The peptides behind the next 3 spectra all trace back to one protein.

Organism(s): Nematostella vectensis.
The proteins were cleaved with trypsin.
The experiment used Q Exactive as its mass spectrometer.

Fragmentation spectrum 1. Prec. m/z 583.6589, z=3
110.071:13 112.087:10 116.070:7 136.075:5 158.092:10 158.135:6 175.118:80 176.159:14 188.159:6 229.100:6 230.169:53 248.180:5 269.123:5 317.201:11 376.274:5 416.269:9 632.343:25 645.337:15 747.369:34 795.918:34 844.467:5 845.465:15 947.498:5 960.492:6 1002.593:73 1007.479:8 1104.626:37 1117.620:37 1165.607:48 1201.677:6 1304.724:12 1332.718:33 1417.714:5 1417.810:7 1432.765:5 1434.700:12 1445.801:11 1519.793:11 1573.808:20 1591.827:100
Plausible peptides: {"[TMT6plex]-SVTDDK[TMT6plex]PMIER": "99%"}
Explained peaks:
112.087	imm(R-NH3)
158.092	y1-NH3
175.118	y1
229.100	int. PM
230.169	tag ion
317.201	b1
416.269	b2
632.343	b4
645.337	y5
747.369	b5
1002.593	y6
1104.626	b6
1117.620	y7
1201.677	b7
1304.724	a8
1332.718	b8
1417.810	a9
1432.765	y10
1445.801	b9

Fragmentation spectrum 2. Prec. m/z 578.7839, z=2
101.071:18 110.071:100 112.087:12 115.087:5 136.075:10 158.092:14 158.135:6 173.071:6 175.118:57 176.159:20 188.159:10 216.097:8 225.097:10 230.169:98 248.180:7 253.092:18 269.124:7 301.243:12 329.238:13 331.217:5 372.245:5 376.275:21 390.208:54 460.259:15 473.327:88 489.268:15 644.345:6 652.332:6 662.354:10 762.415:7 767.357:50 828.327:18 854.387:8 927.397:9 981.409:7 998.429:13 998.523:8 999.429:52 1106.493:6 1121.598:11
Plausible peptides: {"[TMT6plex]-VC[Carbamidomethyl]YDSQR": "99%"}
Explained peaks:
101.071	imm(Q)
112.087	imm(R-NH3)
136.075	imm(Y)
158.092	y1-NH3
175.118	y1
230.169	tag ion
301.243	a1
329.238	b1
390.208	y3
489.268	b2
652.332	b3
767.357	b4
828.327	y6
854.387	b5

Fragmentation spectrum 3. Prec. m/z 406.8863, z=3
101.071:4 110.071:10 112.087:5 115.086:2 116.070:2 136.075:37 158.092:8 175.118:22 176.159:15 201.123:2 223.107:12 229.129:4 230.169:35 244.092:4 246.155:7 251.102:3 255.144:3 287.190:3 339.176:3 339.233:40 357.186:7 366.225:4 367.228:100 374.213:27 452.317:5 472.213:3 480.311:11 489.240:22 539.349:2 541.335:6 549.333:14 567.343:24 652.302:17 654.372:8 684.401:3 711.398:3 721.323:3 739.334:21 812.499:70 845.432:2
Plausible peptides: {"[TMT6plex]-HISYDQAR": "99%"}
Explained peaks:
101.071	imm(Q)
110.071	imm(H)
112.087	imm(R-NH3)
136.075	imm(Y)
158.092	y1-NH3
175.118	y1
201.123	int. IS
223.107	int. SY-CO
229.129	y2-NH3
230.169	tag ion
244.092	int. DQ
246.155	y2
251.102	int. SY
339.233	a1
357.186	y3-NH3
367.228	b1
374.213	y3
452.317	a2
472.213	y4-NH3
480.311	b2
489.240	y4
539.349	a3
549.333	b3-H2O
567.343	b3
652.302	y5
721.323	y6-H2O
739.334	y6
845.432	b5

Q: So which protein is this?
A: F5/8 type C domain-containing protein (NEMVEDRAFT_v1g240756, A7RUB8).

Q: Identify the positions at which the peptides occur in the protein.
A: VCYDSQR (260-266), SVTDDKPMIER (357-367), HISYDQAR (562-569).

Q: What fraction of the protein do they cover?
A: 26 of 780 residues (3%).